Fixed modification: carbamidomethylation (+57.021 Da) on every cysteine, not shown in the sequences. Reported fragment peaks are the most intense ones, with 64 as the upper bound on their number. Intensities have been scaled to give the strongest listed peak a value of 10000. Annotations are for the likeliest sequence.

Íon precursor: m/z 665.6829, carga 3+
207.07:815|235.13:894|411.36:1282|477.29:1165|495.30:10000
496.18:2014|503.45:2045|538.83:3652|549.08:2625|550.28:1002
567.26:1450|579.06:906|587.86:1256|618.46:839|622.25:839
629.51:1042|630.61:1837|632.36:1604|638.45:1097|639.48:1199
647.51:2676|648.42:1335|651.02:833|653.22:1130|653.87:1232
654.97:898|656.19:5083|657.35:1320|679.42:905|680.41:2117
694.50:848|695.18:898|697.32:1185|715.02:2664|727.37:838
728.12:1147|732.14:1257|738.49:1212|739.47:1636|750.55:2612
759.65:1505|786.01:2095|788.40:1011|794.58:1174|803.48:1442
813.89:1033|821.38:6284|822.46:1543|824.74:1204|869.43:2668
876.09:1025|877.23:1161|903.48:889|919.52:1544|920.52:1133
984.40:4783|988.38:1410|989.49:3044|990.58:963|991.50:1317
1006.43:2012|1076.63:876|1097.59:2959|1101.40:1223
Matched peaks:
503.45 y5
632.36 y6
989.49 y9
495.30 y9++
1076.63 y10
538.83 y10++
803.48 y15++
877.23 y16++
919.52 b8
1006.43 b9
788.40 b7-H2O
920.52 b8 iso1
990.58 y9 iso1
Proposed sequence: ELFTDEALSPFLEGVTVK [90%]
Calculated monoisotopic mass: 1994.0248 Da
Precursor error: +1.0 ppm
Cleavages seen: 6 of 17
Measured neutral mass: 1994.027 Da
Stretches of unproven order: E1-L2, T4-L8, P10-L12, G14-K18

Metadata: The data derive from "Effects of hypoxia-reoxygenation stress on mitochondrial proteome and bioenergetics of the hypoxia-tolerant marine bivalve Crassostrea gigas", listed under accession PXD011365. This one is from Magallana gigas. The digestion used trypsin. Fragment m/z values are accurate only to about 0.5.